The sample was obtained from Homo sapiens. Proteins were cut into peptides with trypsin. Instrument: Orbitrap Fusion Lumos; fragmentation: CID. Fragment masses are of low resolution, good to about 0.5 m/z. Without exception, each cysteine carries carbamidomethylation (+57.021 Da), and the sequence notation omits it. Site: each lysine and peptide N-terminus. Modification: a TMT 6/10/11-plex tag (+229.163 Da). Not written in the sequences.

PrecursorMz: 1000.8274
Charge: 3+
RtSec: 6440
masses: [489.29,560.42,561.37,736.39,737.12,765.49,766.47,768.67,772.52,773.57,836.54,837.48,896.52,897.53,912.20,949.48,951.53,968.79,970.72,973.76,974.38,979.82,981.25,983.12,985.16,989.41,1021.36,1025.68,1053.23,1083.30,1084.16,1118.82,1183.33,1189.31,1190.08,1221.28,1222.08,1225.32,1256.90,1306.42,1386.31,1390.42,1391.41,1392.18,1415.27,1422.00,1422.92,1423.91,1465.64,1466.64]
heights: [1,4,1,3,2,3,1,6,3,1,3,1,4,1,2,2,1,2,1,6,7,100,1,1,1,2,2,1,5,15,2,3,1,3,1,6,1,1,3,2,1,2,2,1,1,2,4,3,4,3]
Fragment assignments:
y3 560.42
y3 isotope 561.37
b4 765.49
b4 isotope 766.47
y9²⁺ 768.67
y5 836.54
y5 isotope 837.48
b5 896.52
b5 isotope 897.53
b11²⁺ 912.20
b12²⁺ 968.79
y14²⁺ 1053.23
b14²⁺ 1083.30
y15²⁺ 1118.82
b16²⁺ 1221.28
y17²⁺ 1256.90
b10 1465.64
b10 isotope 1466.64
Peptide: CVFEMPNENDKLNDM(+15.99)EPSK, probability 99%
Calculated monoisotopic mass: 2999.4647 Da
Matched intensity: 29%
Cleavages seen: 8 of 18
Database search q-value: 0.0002
Protein: Vesicle-associated membrane protein-associated protein A (VAPA, Q9P0L0)
Residues: 128-146
Neutral mass: 2999.460 Da
Stretches of unproven order: C1-V2, F3-E4, P6-D10, N13-D14, M15-E16, P17-K19